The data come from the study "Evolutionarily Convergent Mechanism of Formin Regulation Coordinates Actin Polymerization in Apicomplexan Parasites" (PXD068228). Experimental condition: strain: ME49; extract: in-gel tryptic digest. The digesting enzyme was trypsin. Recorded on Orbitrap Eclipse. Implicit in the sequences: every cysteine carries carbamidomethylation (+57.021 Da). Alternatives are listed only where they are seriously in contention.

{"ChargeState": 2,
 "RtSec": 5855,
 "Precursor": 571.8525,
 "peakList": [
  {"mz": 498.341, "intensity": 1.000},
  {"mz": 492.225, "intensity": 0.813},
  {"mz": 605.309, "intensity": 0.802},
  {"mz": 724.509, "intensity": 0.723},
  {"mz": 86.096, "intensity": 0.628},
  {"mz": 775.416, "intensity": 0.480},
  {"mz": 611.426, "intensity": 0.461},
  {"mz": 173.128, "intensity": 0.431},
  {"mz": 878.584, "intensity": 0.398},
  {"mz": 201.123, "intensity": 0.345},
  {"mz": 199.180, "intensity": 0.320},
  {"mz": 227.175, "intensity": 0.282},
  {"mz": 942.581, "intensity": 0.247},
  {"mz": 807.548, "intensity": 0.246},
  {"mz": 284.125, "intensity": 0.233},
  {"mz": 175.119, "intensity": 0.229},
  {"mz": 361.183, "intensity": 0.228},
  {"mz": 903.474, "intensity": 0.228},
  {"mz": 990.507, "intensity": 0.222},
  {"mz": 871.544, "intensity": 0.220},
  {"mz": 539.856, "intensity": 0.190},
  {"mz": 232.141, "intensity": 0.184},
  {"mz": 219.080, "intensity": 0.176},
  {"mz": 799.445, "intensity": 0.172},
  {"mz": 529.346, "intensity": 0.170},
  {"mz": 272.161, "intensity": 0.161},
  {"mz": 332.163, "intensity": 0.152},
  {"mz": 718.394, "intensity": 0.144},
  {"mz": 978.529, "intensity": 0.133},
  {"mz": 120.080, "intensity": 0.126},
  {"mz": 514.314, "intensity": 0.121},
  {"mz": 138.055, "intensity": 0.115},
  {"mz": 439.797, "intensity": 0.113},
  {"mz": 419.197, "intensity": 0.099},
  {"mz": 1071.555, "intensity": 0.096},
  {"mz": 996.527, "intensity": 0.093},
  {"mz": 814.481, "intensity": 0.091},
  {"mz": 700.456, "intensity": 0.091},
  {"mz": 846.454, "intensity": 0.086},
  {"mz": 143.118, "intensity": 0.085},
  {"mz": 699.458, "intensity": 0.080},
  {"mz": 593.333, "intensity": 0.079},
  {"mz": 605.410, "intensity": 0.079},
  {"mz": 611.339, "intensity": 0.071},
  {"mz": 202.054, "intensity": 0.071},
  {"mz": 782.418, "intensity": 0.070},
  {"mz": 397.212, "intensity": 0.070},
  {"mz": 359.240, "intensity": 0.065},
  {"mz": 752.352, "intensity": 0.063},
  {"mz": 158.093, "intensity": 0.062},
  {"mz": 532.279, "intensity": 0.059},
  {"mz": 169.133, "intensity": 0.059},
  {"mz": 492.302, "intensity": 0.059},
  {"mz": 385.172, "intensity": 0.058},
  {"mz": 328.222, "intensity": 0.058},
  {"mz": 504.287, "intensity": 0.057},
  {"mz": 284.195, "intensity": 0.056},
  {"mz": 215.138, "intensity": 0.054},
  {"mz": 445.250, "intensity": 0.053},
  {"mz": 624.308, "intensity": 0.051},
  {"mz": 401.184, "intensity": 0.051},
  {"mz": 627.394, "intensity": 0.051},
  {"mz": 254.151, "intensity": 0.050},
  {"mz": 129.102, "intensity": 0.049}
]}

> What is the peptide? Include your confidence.
SLAM[Oxidation]LLPILR - high

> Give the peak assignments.
| m/z | ion |
|---|---|
| 498.341 | y4 |
| 724.509 | y6 |
| 86.096 | immonium L/I |
| 611.426 | y5 |
| 173.128 | a2 |
| 878.584 | y8-CH4SO |
| 201.123 | b2 |
| 942.581 | y8 |
| 807.548 | y7-CH4SO |
| 175.119 | y1 |
| 871.544 | y7 |
| 539.856 | parent-CH4SO^2+ |
| 272.161 | b3 |
| 332.163 | internal-LAM[Oxidation] |
| 419.197 | b4 |
| 158.093 | y1-NH3 |
| 532.279 | b5 |
| 504.287 | a5 |
| 445.250 | internal-LAM[Oxidation]L |
| 401.184 | b4-H2O |
| 254.151 | b3-H2O |
Another precursor seems to contribute: LLTPADLSGAGLLMEGR/3 at m/z 571.98, with b2 227.175, y2 232.141, b3 328.222, y3 361.183, y4 492.225, y5 605.309, b6 611.339, y6 718.394, y7 775.416, y8 846.454, y9 903.474, y10 990.507